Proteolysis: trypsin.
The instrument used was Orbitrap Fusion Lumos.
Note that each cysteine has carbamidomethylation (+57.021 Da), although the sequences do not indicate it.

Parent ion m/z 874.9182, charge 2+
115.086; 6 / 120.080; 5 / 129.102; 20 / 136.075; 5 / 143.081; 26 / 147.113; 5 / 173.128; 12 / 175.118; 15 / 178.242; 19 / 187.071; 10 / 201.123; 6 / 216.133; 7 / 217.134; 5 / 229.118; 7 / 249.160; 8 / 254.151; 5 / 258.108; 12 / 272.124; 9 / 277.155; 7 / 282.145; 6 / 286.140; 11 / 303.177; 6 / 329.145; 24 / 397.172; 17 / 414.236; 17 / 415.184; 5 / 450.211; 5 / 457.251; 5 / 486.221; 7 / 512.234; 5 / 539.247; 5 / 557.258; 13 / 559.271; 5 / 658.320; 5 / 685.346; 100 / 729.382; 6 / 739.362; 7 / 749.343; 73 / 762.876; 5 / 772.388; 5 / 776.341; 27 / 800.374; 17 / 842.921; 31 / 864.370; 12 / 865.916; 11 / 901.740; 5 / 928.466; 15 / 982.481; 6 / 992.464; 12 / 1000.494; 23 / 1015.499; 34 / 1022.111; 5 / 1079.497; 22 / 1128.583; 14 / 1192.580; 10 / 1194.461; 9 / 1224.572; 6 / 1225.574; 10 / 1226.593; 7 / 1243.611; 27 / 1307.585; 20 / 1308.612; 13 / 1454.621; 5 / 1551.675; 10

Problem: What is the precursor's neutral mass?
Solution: 1747.822 Da, found by subtracting 1.00728 from the m/z and multiplying the difference by 2.

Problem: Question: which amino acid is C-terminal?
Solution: That is arginine (R).

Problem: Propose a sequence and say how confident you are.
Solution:
  AAEGIDLSKDPMAM(ox)QR, fairly confident, 90%
  AAEGIDLSKDPM(ox)AMQR, doubtful, 10%
Positional isomers that this scan does not fully resolve.

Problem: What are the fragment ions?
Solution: 175.118 y1 +R | 303.177 y2 +Q | 450.211 y3 +M(ox) | 749.343 y6 +PMA | 864.370 y7 +D | 992.464 y8 +K | 1079.497 y9 +S | 1192.580 y10 +L | 739.362 y13++ +GID | 143.081 b2 +AA | 272.124 b3 +E | 329.145 b4 +G | 557.258 b6 +ID | 1000.494 b10 | 457.251 y4-CH4SO | 685.346 y6-CH4SO | 800.374 y7-CH4SO | 928.466 y8-CH4SO | 1015.499 y9-CH4SO | 1128.583 y10-CH4SO | 1243.611 y11-CH4SO | 539.247 b6-H2O | 982.481 b10-H2O | 115.086 a2 | 842.921 parent-CH4SO++ | 865.916 parent-H2O++ | 258.108 int. AEG | 286.140 int. GID | 415.184 int. EGID